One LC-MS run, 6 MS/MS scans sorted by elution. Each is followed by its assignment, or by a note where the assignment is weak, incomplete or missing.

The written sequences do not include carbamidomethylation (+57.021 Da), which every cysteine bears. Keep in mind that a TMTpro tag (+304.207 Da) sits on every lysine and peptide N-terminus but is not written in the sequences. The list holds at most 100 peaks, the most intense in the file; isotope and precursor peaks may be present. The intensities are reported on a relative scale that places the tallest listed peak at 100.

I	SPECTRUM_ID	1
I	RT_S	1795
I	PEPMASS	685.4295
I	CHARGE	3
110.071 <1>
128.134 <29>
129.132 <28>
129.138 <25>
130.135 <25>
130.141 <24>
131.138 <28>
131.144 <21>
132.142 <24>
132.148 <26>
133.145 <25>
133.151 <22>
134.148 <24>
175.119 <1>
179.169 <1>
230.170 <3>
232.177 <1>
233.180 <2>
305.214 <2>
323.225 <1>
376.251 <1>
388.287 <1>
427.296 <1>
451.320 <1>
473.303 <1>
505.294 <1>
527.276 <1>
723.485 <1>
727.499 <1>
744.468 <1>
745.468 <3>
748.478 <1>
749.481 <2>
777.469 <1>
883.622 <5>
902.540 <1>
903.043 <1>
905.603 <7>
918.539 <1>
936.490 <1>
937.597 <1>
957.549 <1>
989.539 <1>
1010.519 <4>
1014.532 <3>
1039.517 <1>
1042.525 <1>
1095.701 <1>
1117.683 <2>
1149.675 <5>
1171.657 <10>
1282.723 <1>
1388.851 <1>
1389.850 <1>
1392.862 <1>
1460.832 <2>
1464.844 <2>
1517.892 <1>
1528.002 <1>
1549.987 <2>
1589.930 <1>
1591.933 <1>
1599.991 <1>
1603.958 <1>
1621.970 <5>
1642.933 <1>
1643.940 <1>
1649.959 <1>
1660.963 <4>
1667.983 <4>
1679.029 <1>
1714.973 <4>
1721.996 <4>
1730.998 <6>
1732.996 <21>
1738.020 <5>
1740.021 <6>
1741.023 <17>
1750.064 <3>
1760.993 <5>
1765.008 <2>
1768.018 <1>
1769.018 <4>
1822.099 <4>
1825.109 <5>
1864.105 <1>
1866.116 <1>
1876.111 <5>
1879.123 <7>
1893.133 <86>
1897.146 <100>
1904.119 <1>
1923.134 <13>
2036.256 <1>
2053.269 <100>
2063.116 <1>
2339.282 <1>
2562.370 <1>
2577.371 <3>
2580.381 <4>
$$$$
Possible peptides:
#1 AEKPDKK, carrying a sodium ion in place of a proton (+21.982 Da) at an undetermined site - about even
Observed mass: 2053.267 Da
Identified fragments: 451.320 (y1) | 883.622 (y2) | 1117.683 (y4) | 1549.987 (y5) | 1679.029 (y6) | 376.251 (b1) | 505.294 (b2) | 937.597 (b3) | 1171.657 (b5) | 1603.958 (b6) | 305.214 (tag ion) | 128.134 (reporter) | 129.132 (reporter) | 129.138 (reporter) | 130.135 (reporter) | 130.141 (reporter) | 131.138 (reporter) | 131.144 (reporter) | 132.142 (reporter) | 132.148 (reporter) | 133.145 (reporter) | 133.151 (reporter) | 134.148 (reporter)

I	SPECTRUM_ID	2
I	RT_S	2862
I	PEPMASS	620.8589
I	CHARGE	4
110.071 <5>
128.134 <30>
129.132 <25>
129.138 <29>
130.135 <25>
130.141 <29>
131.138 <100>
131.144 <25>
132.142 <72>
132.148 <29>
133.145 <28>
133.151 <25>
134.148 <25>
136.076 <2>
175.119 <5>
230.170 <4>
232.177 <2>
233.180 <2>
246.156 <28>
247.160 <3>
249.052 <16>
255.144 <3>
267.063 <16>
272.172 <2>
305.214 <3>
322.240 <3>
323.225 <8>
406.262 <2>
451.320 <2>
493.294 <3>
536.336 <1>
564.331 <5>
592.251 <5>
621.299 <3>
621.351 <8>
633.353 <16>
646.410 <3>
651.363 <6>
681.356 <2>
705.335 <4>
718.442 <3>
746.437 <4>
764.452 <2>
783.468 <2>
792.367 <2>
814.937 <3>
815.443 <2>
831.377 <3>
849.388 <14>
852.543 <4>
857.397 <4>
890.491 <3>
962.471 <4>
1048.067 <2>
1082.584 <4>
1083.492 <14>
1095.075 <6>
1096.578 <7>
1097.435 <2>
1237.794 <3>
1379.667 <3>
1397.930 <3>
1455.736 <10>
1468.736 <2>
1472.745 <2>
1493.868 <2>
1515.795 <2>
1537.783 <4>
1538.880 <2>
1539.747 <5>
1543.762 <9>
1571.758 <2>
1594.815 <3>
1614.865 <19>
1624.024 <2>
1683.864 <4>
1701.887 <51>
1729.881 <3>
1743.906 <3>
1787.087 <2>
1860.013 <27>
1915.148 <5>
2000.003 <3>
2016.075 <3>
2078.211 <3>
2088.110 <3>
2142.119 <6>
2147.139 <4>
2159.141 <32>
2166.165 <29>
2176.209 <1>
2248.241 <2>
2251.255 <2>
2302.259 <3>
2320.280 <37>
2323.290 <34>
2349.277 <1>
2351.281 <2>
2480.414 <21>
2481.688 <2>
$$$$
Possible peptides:
#1 KDIKPEYQYMPR - highly likely
Explained intensity: 50%
Bonds covered: 10 of 11
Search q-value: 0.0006
Observed mass: 2479.406 Da
Identified fragments: 175.119 (y1) | 272.172 (y2) | 857.397 (y6) | 1083.492 (y8) | 1515.795 (y9) | 814.937 (y10(2+)) | 1743.906 (y11) | 852.543 (b2) | 1397.930 (b4) | 1624.024 (b6) | 1787.087 (b7) | 1915.148 (b8) | 2078.211 (b9) | 255.144 (y2-17) | 2480.414 (p) | 136.076 (immonium Y) | 305.214 (tag ion) | 128.134 (reporter) | 129.132 (reporter) | 129.138 (reporter) | 130.135 (reporter) | 130.141 (reporter) | 131.138 (reporter) | 131.144 (reporter) | 132.142 (reporter) | 132.148 (reporter) | 133.145 (reporter) | 133.151 (reporter) | 134.148 (reporter) | 815.443 (y10(2+) M+1)

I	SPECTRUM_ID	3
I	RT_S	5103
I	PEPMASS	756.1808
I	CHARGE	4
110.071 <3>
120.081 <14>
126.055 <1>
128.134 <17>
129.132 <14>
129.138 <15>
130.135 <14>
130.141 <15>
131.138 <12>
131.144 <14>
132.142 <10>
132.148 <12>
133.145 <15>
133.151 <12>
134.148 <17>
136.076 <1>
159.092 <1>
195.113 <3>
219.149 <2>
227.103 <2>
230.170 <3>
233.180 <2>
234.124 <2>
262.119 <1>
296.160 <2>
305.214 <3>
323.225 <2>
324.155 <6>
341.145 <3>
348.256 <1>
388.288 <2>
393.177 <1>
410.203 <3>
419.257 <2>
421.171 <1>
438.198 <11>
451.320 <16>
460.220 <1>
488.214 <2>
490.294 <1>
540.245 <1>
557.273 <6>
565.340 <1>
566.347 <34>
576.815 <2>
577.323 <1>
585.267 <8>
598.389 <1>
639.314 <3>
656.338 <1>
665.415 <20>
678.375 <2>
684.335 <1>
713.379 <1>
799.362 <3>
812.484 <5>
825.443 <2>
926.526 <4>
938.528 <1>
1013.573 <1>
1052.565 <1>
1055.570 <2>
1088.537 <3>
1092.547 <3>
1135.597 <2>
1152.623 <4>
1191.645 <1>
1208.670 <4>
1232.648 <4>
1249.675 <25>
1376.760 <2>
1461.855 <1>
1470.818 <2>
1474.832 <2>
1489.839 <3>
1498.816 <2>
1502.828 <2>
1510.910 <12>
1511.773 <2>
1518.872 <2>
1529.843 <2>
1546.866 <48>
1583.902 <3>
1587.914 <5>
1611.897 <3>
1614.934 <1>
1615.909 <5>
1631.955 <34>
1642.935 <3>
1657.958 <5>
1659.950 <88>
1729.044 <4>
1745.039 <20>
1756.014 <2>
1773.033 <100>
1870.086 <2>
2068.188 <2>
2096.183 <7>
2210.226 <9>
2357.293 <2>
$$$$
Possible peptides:
#1 NASTFINRPALGILPPENFVDK - almost certain
Explained intensity: 87%
Bonds covered: 19 of 21
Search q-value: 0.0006
Organism: Rattus norvegicus
Observed mass: 3020.694 Da
Identified fragments: 451.320 (y1) | 566.347 (y2) | 665.415 (y3) | 812.484 (y4) | 926.526 (y5) | 1055.570 (y6) | 1152.623 (y7) | 576.815 (y7(2+)) | 1249.675 (y8) | 419.257 (b1) | 490.294 (b2) | 678.375 (b4) | 825.443 (b5) | 938.528 (b6) | 1052.565 (b7) | 1208.670 (b8) | 1376.760 (b10) | 1489.839 (b11) | 1546.866 (b12) | 1659.950 (b13) | 1773.033 (b14) | 1870.086 (b15) | 2096.183 (b17) | 2210.226 (b18) | 2357.293 (b19) | 1135.597 (y7-17) | 1232.648 (y8-17) | 1191.645 (b8-17) | 1529.843 (b12-17) | 1642.935 (b13-17) | 1756.014 (b14-17) | 1461.855 (a11) | 1518.872 (a12) | 1631.955 (a13) | 1745.039 (a14) | 2068.188 (a17) | 195.113 (int. PP) | 227.103 (int. PE) | 234.124 (int. NF-28) | 262.119 (int. NF) | 324.155 (int. PPE) | 341.145 (int. PEN) | 438.198 (int. PPEN) | 488.214 (int. PENF) | 585.267 (int. PPENF) | 684.335 (int. PPENFV) | 120.081 (immonium F) | 305.214 (tag ion) | 128.134 (reporter) | 129.132 (reporter) | 129.138 (reporter) | 130.135 (reporter) | 130.141 (reporter) | 131.138 (reporter) | 131.144 (reporter) | 132.142 (reporter) | 132.148 (reporter) | 133.145 (reporter) | 133.151 (reporter) | 134.148 (reporter)

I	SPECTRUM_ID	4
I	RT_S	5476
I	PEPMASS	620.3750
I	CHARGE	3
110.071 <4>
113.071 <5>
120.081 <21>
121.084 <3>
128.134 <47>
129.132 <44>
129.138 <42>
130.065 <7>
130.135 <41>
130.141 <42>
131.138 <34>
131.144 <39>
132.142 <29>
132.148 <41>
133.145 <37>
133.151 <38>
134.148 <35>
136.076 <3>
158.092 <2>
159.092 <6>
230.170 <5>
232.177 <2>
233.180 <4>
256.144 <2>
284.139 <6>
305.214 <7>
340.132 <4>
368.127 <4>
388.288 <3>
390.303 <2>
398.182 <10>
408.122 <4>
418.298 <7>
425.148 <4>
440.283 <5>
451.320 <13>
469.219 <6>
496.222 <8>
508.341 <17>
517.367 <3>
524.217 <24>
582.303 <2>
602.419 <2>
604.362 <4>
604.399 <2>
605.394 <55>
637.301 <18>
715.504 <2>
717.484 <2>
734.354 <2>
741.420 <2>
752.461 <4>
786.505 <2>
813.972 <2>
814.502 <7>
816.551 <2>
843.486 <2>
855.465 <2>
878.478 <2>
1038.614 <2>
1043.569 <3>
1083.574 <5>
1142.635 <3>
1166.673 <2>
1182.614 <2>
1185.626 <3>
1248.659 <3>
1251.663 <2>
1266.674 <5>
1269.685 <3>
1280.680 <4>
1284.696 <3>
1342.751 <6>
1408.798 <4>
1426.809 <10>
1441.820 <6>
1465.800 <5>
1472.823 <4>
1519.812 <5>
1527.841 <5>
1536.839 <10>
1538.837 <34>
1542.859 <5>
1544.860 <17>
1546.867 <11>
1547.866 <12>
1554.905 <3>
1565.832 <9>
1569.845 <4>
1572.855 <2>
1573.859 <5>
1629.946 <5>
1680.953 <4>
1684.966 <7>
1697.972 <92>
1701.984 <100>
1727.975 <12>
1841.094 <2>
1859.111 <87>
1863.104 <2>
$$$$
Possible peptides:
#1 LVSIVAEQLEK plus a sodium ion in place of a proton (+21.982 Da), site not determined - about even
Observed mass: 1858.103 Da
Identified fragments: 451.320 (y1) | 1043.569 (y6) | 1142.635 (y7) | 1342.751 (y9) | 1441.820 (y10) | 418.298 (b1) | 517.367 (b2) | 604.399 (b3) | 717.484 (b4) | 816.551 (b5) | 1038.614 (b7) | 1166.673 (b8) | 1408.798 (b10) | 390.303 (a1) | 1859.111 (p) | 305.214 (tag ion) | 128.134 (reporter) | 129.132 (reporter) | 129.138 (reporter) | 130.135 (reporter) | 130.141 (reporter) | 131.138 (reporter) | 131.144 (reporter) | 132.142 (reporter) | 132.148 (reporter) | 133.145 (reporter) | 133.151 (reporter) | 134.148 (reporter)

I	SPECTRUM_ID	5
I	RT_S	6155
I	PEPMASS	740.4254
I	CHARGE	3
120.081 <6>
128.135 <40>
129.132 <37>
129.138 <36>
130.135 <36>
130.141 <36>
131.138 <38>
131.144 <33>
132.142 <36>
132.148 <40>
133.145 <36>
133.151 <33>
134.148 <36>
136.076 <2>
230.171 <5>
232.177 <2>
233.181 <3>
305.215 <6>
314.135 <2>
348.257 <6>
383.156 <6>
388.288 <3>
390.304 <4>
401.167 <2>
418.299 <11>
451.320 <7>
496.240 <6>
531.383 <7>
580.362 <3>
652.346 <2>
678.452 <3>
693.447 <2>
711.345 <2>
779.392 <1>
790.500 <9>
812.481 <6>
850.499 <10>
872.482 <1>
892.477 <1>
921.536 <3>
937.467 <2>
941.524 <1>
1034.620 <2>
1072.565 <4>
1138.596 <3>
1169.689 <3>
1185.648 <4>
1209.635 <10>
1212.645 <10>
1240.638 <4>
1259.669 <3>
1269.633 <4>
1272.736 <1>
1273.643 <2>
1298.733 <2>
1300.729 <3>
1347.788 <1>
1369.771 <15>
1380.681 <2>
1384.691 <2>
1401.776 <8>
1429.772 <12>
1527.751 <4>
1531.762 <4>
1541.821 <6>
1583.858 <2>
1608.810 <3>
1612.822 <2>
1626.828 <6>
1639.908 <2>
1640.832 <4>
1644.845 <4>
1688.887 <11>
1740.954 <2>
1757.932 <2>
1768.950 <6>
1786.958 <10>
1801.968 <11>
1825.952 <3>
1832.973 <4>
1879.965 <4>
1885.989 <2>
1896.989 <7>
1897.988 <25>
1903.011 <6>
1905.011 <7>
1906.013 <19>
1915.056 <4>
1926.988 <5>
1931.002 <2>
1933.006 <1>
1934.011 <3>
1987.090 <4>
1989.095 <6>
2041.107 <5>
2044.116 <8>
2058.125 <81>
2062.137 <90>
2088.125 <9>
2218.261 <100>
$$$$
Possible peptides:
#1 LIFGDALLMEPLEK with a sodium ion in place of a proton (+21.982 Da) (unlocalised) - highly likely
Organism: Rattus norvegicus
Observed mass: 2218.254 Da
Identified fragments: 451.320 (y1) | 580.362 (y2) | 693.447 (y3) | 790.500 (y4) | 941.524 (y5) | 1072.565 (y6) | 1185.648 (y7) | 1298.733 (y8) | 1369.771 (y9) | 1541.821 (y11) | 1688.887 (y12) | 1801.968 (y13) | 418.299 (b1) | 531.383 (b2) | 678.452 (b3) | 850.499 (b5) | 921.536 (b6) | 1034.620 (b7) | 1429.772 (b10) | 1639.908 (b12) | 1768.950 (b13) | 892.477 (y13-18(2+)) | 390.304 (a1) | 1401.776 (a10) | 1740.954 (a13) | 120.081 (immonium F) | 305.215 (tag ion) | 128.135 (reporter) | 129.132 (reporter) | 129.138 (reporter) | 130.135 (reporter) | 130.141 (reporter) | 131.138 (reporter) | 131.144 (reporter) | 132.142 (reporter) | 132.148 (reporter) | 133.145 (reporter) | 133.151 (reporter) | 134.148 (reporter)

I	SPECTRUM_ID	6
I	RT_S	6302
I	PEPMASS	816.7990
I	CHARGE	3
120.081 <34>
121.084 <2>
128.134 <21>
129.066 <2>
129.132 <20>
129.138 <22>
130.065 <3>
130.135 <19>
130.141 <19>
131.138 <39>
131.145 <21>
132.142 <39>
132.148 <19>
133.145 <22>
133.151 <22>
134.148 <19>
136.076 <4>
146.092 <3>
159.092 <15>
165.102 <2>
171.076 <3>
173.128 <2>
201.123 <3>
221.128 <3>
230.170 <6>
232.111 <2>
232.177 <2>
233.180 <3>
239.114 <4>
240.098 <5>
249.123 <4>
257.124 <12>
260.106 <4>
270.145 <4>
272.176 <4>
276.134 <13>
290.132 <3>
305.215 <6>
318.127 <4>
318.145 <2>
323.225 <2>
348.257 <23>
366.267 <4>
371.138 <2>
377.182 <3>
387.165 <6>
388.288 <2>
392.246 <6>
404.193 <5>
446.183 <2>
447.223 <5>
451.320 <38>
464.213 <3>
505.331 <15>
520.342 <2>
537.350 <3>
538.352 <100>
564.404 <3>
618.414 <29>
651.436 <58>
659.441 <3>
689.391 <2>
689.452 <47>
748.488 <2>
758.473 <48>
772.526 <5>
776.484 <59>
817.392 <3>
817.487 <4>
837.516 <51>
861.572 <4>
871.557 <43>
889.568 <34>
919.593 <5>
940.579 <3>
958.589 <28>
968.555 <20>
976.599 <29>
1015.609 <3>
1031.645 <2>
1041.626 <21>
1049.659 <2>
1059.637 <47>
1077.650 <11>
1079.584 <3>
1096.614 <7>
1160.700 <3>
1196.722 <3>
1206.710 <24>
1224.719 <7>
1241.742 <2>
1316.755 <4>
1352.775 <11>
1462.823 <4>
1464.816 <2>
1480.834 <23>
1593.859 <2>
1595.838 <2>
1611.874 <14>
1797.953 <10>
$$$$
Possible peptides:
#1 SILASLSTFQQMWISK - almost certain
Explained intensity: 88%
Bonds covered: 15 of 15
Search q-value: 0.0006
Observed mass: 2447.375 Da
Identified fragments: 451.320 (y1) | 538.352 (y2) | 651.436 (y3) | 837.516 (y4) | 968.555 (y5) | 1096.614 (y6) | 392.246 (b1) | 505.331 (b2) | 618.414 (b3) | 689.452 (b4) | 776.484 (b5) | 889.568 (b6) | 976.599 (b7) | 1077.650 (b8) | 1224.719 (b9) | 1352.775 (b10) | 1480.834 (b11) | 1611.874 (b12) | 1797.953 (b13) | 520.342 (y2-18) | 1079.584 (y6-17) | 758.473 (b5-18) | 871.557 (b6-18) | 958.589 (b7-18) | 1059.637 (b8-18) | 1206.710 (b9-18) | 1462.823 (b11-18) | 1593.859 (b12-18) | 748.488 (a5) | 861.572 (a6) | 1049.659 (a8) | 1196.722 (a9) | 173.128 (int. SL-28) | 201.123 (int. SL) | 221.128 (int. TF-28) | 232.111 (int. QM-28) | 249.123 (int. TF) | 257.124 (int. QQ) | 260.106 (int. QM) | 276.134 (int. FQ) | 290.132 (int. MW-28) | 318.127 (int. MW) | 377.182 (int. TFQ) | 404.193 (int. FQQ) | 446.183 (int. QMW) | 464.213 (int. STFQ) | 120.081 (immonium F) | 159.092 (immonium W) | 305.215 (tag ion) | 128.134 (reporter) | 129.132 (reporter) | 129.138 (reporter) | 130.135 (reporter) | 130.141 (reporter) | 131.138 (reporter) | 131.145 (reporter) | 132.142 (reporter) | 132.148 (reporter) | 133.145 (reporter) | 133.151 (reporter) | 134.148 (reporter) | 121.084 (immonium F M+1)

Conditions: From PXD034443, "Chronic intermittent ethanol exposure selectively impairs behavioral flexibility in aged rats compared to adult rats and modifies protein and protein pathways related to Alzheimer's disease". The sample was obtained from Rattus norvegicus. Sample conditions: material: hippocampus; time: aged (70 weeks old at start); tmt mix: ethanol gavage and water gavage rats; fraction: 12. Enzymatic digestion was performed using trypsin. Measured on Q Exactive HF.